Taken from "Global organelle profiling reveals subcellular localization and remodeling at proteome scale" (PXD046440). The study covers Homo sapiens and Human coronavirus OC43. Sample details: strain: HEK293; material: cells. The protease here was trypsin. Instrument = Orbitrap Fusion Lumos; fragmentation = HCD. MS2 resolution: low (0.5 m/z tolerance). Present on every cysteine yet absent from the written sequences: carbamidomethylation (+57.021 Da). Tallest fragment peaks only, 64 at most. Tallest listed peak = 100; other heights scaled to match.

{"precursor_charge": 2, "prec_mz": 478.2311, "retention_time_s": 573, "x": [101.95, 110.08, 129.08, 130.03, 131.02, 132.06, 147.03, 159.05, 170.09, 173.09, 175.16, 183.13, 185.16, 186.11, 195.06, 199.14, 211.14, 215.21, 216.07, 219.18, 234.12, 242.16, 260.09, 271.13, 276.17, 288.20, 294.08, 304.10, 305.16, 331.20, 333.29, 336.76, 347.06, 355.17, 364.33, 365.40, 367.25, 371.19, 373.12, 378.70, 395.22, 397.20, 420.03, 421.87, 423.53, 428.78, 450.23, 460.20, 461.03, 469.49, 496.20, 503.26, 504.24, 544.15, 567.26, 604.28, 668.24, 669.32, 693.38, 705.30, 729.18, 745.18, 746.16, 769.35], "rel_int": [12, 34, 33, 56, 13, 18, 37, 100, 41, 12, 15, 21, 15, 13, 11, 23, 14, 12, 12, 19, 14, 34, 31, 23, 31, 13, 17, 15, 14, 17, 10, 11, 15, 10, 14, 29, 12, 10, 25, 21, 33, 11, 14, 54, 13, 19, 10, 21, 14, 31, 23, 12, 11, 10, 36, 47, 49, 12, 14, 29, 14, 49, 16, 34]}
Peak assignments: 147.03 y1 | 294.08 y2 | 395.22 y3 | 496.20 y4 | 567.26 y5 | 668.24 y6 | 769.35 y7 | 288.20 b2 | 460.20 b4 | 129.08 y1-H2O | 276.17 y2-H2O | 371.19 b3-H2O | 260.09 a2 | 469.49 precursor-H2O^2+ | 669.32 y6 isotope
Proposed peptides:
1. WTTATTM[Oxidation]K 99%
Calculated mass: 954.4481 Da
Precursor error: -0.4 ppm
Matched intensity: 28%
Cleavages seen: 7 of 7
Source protein: NBAS subunit of NRZ tethering complex (NBAS, A2RRP1)
Position in protein: 1409-1416
Species: Homo sapiens